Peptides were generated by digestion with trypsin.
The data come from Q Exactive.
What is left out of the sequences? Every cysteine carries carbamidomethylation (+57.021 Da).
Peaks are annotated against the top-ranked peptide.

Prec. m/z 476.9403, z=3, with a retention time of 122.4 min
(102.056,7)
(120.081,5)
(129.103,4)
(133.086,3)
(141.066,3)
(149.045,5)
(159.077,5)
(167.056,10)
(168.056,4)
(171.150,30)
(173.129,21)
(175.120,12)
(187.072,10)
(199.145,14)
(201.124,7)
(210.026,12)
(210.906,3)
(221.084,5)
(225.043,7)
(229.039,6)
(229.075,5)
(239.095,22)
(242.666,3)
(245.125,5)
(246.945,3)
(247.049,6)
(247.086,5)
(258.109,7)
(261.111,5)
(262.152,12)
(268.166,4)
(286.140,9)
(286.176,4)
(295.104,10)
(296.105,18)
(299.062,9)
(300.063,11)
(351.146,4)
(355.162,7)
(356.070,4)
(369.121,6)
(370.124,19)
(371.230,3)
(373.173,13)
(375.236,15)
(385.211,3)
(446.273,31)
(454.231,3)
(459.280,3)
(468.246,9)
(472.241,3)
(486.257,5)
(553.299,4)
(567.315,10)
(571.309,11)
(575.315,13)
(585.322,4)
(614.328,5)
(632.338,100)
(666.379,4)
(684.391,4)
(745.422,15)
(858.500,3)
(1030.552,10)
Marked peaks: E immonium at 102.056 | GE-CO internal at 159.077 | a(2) at 171.150 | SI-CO internal at 173.129 | y(1) at 175.120 | GE internal at 187.072 | b(2) at 199.145 | SI internal at 201.124 | y(2)-NH3 at 245.125 | GEA internal at 258.109 | y(2) at 262.152 | b(3)-H2O at 268.166 | IGD internal at 286.140 | b(3) at 286.176 | SIGD internal at 373.173 | y(3) at 375.236 | y(4) at 446.273 | b(6)-H2O at 553.299 | b(6) at 571.309 | y(5) at 575.315 | y(6)-H2O at 614.328 | y(6) at 632.338 | b(7)-H2O at 666.379 | b(7) at 684.391 | y(7) at 745.422 | y(8) at 858.500 | y(10) at 1030.552
Best candidate: VVSIGDLIGEAISR [high]
Molecular formula: C62H109N17O21; Error: +0.5 ppm; Intensity explained: 60%; Backbone bonds with an ion: 11 of 13